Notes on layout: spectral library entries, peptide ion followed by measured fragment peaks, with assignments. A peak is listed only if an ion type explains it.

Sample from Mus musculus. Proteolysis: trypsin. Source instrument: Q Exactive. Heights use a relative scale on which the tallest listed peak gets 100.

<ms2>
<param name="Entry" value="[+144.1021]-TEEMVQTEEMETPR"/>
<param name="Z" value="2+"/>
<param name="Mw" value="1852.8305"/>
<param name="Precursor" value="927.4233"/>
<mz_values>112.087 145.109 158.092 175.119 213.087 218.162 231.098 246.156 255.145 259.093 272.171 360.140 373.219 375.201 476.246 486.229 504.242 607.288 633.303 635.284 734.351 762.339 891.383 992.428 1102.491 1103.466 1120.494 1219.561 1350.600</mz_values>
<intensity_values>9 16 9 38 15 43 14 41 31 11 35 10 21 16 15 9 100 17 22 63 16 10 12 15 15 14 21 27 16</intensity_values>
<ion>"R-NH3 immonium" "cleaved tag" "y1-NH3" "y1" "internal TE-H2O" "a1" "internal TE" "b1" "y2-NH3" "internal EE" "y2" "internal TEE" "y3" "b2" "a3" "b3-H2O" "b3" "a4" "y5" "b4" "b5" "y6" "y7" "y8" "y9-H2O" "y9-NH3" "y9" "y10" "y11"</ion>
</ms2>
How sure: 0.99

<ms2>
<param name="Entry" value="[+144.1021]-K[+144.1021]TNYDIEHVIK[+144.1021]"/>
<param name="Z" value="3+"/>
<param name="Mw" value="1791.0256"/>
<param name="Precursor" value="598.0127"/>
<mz_values>110.071 136.076 145.108 209.140 237.135 249.098 267.109 291.215 316.702 320.717 366.177 398.234 404.299 417.306 455.747 503.367 512.291 576.811 632.398 640.427 645.340 688.376 751.461 767.466 795.463 910.488 1023.573 1152.614</mz_values>
<intensity_values>56 8 23 14 10 9 11 86 10 18 5 8 85 4 100 42 8 12 9 17 10 4 5 6 8 55 10 20</intensity_values>
<ion>"H immonium" "Y immonium" "cleaved tag" "internal HV-CO" "internal HV" "internal EH-H2O" "internal EH" "y1" "b3(2+)" "y4(2+)" "internal EHV" "b4(2+)" "y2" "b1" "b5(2+)" "y3" "b6(2+)" "b7(2+)" "b3" "y4" "b8(2+)" "y10(2+)" "y5-H2O" "a4" "b4" "b5" "b6" "b7"</ion>
</ms2>
How sure: 0.99

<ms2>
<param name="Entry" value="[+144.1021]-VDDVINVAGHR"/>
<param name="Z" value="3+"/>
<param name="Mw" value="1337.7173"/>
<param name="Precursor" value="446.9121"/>
<mz_values>110.071 112.087 145.109 158.093 167.093 175.119 185.103 186.124 195.088 214.119 216.182 220.622 228.134 244.178 266.125 295.151 312.178 352.173 359.205 369.199 423.209 440.236 474.232 539.305 545.306 573.300 636.318 653.348 686.385 800.428</mz_values>
<intensity_values>8 1 7 5 2 31 2 5 5 2 2 2 2 4 4 4 3 5 9 22 5 37 100 12 7 54 7 20 11 7</intensity_values>
<ion>"H immonium" "R-NH3 immonium" "cleaved tag" "y1-NH3" "internal GH-CO" "y1" "y3(2+)" "internal NV-CO" "internal GH" "internal NV" "a1" "y4(2+)" "internal IN" "b1" "internal AGH" "y2-NH3" "y2" "y3-NH3" "b2" "y3" "y4-NH3" "y4" "b3" "y5" "a4" "b4" "y6-NH3" "y6" "b5" "b6"</ion>
</ms2>
How sure: 0.99

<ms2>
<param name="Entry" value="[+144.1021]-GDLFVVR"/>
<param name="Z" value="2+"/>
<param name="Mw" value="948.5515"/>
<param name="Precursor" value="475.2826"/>
<mz_values>112.087 120.081 145.108 157.108 158.092 174.134 175.119 199.144 202.130 247.144 257.160 261.159 274.187 317.158 356.229 373.256 376.188 402.246 430.242 520.324 549.315 577.311 633.408 648.385 676.379 748.435</mz_values>
<intensity_values>7 18 34 3 26 6 100 3 6 3 18 4 7 50 5 8 4 8 49 18 25 77 55 4 25 15</intensity_values>
<ion>"R-NH3 immonium" "F immonium" "cleaved tag" "y1-H2O" "y1-NH3" "a1" "y1" "internal VV" "b1" "internal FV" "y2-NH3" "internal LF" "y2" "b2" "y3-NH3" "y3" "internal DLF" "a3" "b3" "y4" "a4" "b4" "y5" "a5" "b5" "y6"</ion>
</ms2>
How sure: 0.99

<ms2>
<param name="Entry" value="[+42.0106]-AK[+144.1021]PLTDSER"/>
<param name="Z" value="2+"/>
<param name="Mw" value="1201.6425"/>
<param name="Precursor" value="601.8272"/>
<mz_values>112.087 145.109 158.093 175.119 183.149 189.087 211.144 217.082 287.135 304.162 312.192 358.257 370.258 373.183 374.167 386.252 391.194 409.208 427.218 483.306 489.194 506.221 545.305 568.395 592.824 596.390 607.269 720.353 799.395 800.383 812.465 817.406</mz_values>
<intensity_values>5 37 17 74 11 4 9 11 5 5 6 54 3 4 6 99 80 4 12 6 4 6 17 6 4 12 11 9 8 10 14 100</intensity_values>
<ion>"R-NH3 immonium" "cleaved tag" "y1-NH3" "y1" "internal PL-CO" "internal TD-CO" "internal PL" "internal TD" "y2-NH3" "y2" "internal PLT" "a2" "internal K[+144.1021]P" "y3-H2O" "y3-NH3" "b2" "y3" "y7(2+)" "internal PLTD" "b3" "y4-NH3" "y4" "y8(2+)" "a4" "precursor-H2O(2+)" "b4" "y5" "y6" "y7-H2O" "y7-NH3" "b6" "y7"</ion>
</ms2>
How sure: 0.99